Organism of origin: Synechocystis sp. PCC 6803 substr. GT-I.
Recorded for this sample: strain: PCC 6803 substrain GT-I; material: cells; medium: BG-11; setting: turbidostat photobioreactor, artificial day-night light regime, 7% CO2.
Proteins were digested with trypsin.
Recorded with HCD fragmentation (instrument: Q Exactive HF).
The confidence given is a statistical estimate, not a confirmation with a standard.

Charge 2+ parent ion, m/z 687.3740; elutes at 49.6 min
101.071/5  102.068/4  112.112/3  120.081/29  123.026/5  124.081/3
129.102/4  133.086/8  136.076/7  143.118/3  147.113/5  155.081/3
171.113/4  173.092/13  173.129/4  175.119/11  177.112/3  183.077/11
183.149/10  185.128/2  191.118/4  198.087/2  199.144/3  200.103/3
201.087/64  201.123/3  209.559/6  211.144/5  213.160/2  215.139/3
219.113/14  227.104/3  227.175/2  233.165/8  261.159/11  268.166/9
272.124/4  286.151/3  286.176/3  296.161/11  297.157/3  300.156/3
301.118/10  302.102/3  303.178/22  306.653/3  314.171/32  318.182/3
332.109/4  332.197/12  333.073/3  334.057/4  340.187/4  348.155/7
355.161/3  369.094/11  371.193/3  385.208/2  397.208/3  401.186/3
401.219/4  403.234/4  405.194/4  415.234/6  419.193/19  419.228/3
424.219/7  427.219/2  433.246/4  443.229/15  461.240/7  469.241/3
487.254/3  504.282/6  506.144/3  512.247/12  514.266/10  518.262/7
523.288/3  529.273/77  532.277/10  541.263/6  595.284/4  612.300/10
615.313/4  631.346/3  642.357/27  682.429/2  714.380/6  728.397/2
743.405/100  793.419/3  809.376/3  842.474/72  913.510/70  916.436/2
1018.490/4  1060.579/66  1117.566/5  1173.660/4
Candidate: EAIFAVTIPEQR
How sure: almost certain
Modified residues: none; Formula: C62H100N16O19; Calculated mass: 1372.7351 Da; Explained intensity: 76%
Annotation:
mz,ion
101.071,imm. Q
120.081,imm. F
143.118,AV-CO internal
171.113,AV internal
173.092,a2
173.129,VT-CO internal
175.119,y1
183.077,b2-H2O
183.149,IP-CO internal
185.128,AI internal
191.118,FA-CO internal
201.087,b2
201.123,VT internal
211.144,IP internal
215.139,TI internal
219.113,FA internal
227.104,PE internal
233.165,IF-CO internal
261.159,IF internal
286.151,y2-NH3
286.176,a3
296.161,b3-H2O
303.178,y2
314.171,b3
318.182,FAV internal
332.197,AIF internal
340.187,IPE internal
355.161,PEQ internal
403.234,AIFA internal
419.228,FAVT internal
433.246,a4
443.229,b4-H2O
461.240,b4
504.282,a5
512.247,y4-NH3
514.266,b5-H2O
529.273,y4
532.277,b5
631.346,b6
642.357,y5
714.380,b7-H2O
743.405,y6
842.474,y7
913.510,y8
1060.579,y9
1173.660,y10